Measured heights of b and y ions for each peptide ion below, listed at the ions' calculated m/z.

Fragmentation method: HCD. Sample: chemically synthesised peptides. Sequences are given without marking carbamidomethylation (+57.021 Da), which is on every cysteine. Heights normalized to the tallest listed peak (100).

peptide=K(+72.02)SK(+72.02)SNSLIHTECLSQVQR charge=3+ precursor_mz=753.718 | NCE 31
(175.1190,100) [y(1)]
(288.1554,49) [b(2)]
(303.1775,9) [y(2)]
(309.1719,3) [y(5) 2+]
(388.6929,2) [b(6) 2+]
(402.2459,5) [y(3)]
(488.2715,32) [b(3)]
(575.3035,10) [b(4)]
(617.3365,25) [y(5)]
(620.8303,2) [b(10) 2+]
(685.8459,2) [y(11) 2+]
(689.3464,11) [b(5)]
(730.4206,11) [y(6)]
(776.3785,3) [b(6)]
(821.9089,4) [b(13) 2+]
(842.9254,1) [y(14) 2+]
(865.4249,8) [b(14) 2+]
(1002.5466,11) [b(8)]
(1139.6055,4) [b(9)]

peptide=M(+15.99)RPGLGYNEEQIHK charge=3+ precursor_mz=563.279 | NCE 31
(147.1128,39) [y(1)]
(199.1315,1) [y(3) 2+]
(284.1717,61) [y(2)]
(286.1547,13) [b(5) 2+]
(304.1438,18) [b(2)]
(314.6654,13) [b(6) 2+]
(327.6821,4) [y(5) 2+]
(392.2034,6) [y(6) 2+]
(396.1971,22) [b(7) 2+]
(397.2558,20) [y(3)]
(401.1966,2) [b(3)]
(453.2185,12) [b(8) 2+]
(517.7398,14) [b(9) 2+]
(525.3143,26) [y(4)]
(559.2673,16) [y(9) 2+]
(571.3021,50) [b(5)]
(628.3235,100) [b(6)]
(654.3569,42) [y(5)]
(770.8970,6) [y(13) 2+]
(771.3619,2) [b(13) 2+]
(783.3995,28) [y(6)]
(791.3868,42) [b(7)]
(897.4424,68) [y(7)]
(905.4298,17) [b(8)]
(1034.4724,9) [b(9)]
(1117.5272,3) [y(9)]
(1163.5150,8) [b(10)]

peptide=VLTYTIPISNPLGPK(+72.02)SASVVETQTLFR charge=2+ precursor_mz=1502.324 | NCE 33
(175.1190,26) [y(1)]
(213.1598,23) [b(2)]
(314.2074,34) [b(3)]
(322.1874,21) [y(2)]
(578.3184,13) [b(5)]
(691.4025,11) [b(6)]
(765.4254,40) [y(6)]
(894.4680,33) [y(7)]
(951.5202,22) [y(17) 2+]
(993.5364,38) [y(8)]
(1157.1261,14) [y(21) 2+]
(1179.6368,43) [y(10)]
(1250.6740,36) [y(11)]
(1337.7059,29) [y(12)]
(1634.8748,74) [y(14)]
(1691.8962,100) [y(15)]
(1902.0331,83) [y(17)]

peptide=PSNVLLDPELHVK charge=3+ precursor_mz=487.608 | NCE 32
(147.1128,34) [y(1)]
(185.0921,12) [b(2)]
(246.1812,8) [y(2)]
(248.6657,1) [y(4) 2+]
(299.1350,33) [b(3)]
(361.7134,96) [y(6) 2+]
(383.2401,18) [y(3)]
(398.2034,85) [b(4)]
(419.2269,12) [y(7) 2+]
(496.3242,20) [y(4)]
(511.2875,66) [b(5)]
(624.3715,3) [b(6)]
(625.3668,23) [y(5)]
(722.4196,100) [y(6)]
(739.3985,12) [b(7)]
(836.4512,2) [b(8)]
(837.4465,27) [y(7)]
(950.5306,8) [y(8)]
(965.4938,1) [b(9)]
(1063.6146,6) [y(9)]
(1078.5779,1) [b(10)]

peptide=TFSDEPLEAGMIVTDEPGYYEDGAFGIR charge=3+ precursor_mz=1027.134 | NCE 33
(175.1190,23) [y(1)]
(249.1234,10) [b(2)]
(288.2030,7) [y(2)]
(345.2245,10) [y(3)]
(492.2929,10) [y(4)]
(620.3515,47) [y(6)]
(672.8146,36) [y(12) 2+]
(735.3784,22) [y(7)]
(864.4210,36) [y(8)]
(990.4415,5) [b(9)]
(1027.4844,92) [y(9)]
(1047.4629,17) [b(10)]
(1178.5034,19) [b(11)]
(1190.5476,10) [y(10)]
(1247.5691,32) [y(11)]
(1344.6219,100) [y(12)]
(1473.6644,13) [y(13)]
(1588.6914,7) [y(14)]
(1689.7391,15) [y(15)]
(1788.8075,7) [y(16)]

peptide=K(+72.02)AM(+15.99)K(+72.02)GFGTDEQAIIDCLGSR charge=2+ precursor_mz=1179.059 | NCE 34
(175.1190,100) [y(1)]
(272.1605,43) [b(2)]
(319.1725,31) [y(3)]
(419.1959,44) [b(3)]
(432.2565,19) [y(4)]
(869.9069,11) [y(16) 2+]